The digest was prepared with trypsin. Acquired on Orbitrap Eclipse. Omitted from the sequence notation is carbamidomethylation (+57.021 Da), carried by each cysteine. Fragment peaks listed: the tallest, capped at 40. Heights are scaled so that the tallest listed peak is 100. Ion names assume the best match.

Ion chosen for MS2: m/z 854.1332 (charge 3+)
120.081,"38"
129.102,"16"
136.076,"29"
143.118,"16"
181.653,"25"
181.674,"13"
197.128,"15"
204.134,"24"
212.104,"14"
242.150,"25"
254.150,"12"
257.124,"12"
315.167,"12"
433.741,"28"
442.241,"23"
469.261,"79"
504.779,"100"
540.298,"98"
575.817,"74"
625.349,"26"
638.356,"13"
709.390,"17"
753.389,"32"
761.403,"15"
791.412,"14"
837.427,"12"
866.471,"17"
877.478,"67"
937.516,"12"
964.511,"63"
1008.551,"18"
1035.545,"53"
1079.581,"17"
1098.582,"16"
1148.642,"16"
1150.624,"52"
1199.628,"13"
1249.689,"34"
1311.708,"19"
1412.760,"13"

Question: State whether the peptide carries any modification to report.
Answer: No, there is none to report.

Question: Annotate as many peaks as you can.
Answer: y2 (204.134) | y7 (709.390) | y9 (877.478) | y10 (964.511) | y11 (1035.545) | y12 (1148.642) | y13 (1311.708) | b4 (442.241) | b6 (638.356) | b7 (753.389) | b8 (866.471) | b8++ (433.741) | b9 (937.516) | b9++ (469.261) | b10 (1008.551) | b10++ (504.779) | b11 (1079.581) | b11++ (540.298) | b12 (1150.624) | b12++ (575.817) | b13 (1249.689) | b13++ (625.349) | b14 (1412.760) | y1-H2O (129.102) | int(PV) (197.128) | int(AAV) (242.150) | Imm-F (120.081) | Imm-Y (136.076)

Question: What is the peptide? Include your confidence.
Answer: RLGDPVDIAAAAVYLASPAGSFLTGK
Assignment confidence: almost certain

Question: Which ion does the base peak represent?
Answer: m/z 504.779 represents b10++, namely the first 10 residues (RLGDPVDIAA), charge 2+.